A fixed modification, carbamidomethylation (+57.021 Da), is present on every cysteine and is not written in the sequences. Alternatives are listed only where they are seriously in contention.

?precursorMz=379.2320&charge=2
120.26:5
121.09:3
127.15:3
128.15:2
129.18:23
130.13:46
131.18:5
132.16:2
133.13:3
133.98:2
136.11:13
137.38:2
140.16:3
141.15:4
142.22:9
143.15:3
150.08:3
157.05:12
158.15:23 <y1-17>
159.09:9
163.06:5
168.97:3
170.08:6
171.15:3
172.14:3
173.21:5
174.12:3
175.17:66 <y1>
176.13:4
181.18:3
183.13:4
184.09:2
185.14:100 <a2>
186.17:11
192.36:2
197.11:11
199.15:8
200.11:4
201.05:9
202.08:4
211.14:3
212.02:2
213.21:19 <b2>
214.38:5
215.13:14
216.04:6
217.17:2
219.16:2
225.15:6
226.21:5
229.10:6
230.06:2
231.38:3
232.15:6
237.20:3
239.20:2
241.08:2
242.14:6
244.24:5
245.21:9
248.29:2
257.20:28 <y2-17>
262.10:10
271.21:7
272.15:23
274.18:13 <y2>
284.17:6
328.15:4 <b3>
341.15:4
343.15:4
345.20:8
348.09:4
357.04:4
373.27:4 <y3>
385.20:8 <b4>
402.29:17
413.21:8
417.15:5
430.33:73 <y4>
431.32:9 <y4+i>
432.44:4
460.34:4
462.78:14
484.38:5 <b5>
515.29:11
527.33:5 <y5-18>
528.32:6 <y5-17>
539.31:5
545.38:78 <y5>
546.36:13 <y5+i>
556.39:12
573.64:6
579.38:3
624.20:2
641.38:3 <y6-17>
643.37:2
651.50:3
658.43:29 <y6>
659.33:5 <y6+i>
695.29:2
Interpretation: VLDGVVR
How sure: 99%
Other contenders: none
Theoretical neutral mass: 756.4494 Da
Precursor error: +0.1 ppm
Source protein: Phosphoribosylformylglycinamidine synthase subunit PurL (purL, I7GEW9)
Organism: Mycolicibacterium smegmatis
Order not shown by the fragments: none

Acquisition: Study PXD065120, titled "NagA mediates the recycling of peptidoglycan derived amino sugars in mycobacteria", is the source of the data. Sample species: Mycolicibacterium smegmatis. Recorded for this sample: material: whole cells; medium: Middlebrook 7H9; time: mid-exponential phase (OD600 0.8); genotype: wild type. Cleaved with trypsin. The instrument used was Orbitrap Fusion. Low-resolution MS/MS; allow 0.5 m/z on fragment masses.